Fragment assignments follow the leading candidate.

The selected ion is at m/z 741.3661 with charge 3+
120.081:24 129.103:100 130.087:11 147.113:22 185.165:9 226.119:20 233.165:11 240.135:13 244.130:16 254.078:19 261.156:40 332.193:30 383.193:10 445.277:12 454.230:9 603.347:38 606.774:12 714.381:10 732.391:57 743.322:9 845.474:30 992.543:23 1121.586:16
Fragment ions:
147.113  y1 +K
261.156  y2 +N
332.193  y3 +A
445.277  y4 +L
603.347  y6 +GT
732.391  y7 +E
845.474  y8 +I
992.543  y9 +F
1121.586  y10 +E
743.322  b6
129.103  y1-18
130.087  y1-17
244.130  y2-17
714.381  y7-18
254.078  b2-18
606.774  b10-18(2+)
120.081  F immonium
Sequences that fit:
#1 [+42.0106]-NDDDKLTEKEFIEGTLANK, probability 99%
Mods: acetylation on the N-terminus | Elemental formula: C95H152N24O37 | Species: Homo sapiens

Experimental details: Sample from Homo sapiens. The sample: clinical group: histologically normal; time: adult; material: retina; extract: SDS-PAGE gel protein fractionation; method: gel fractionation, LTQ Orbitrap Elite; fraction: 20. The digestion used trypsin. The fragmentation method was HCD.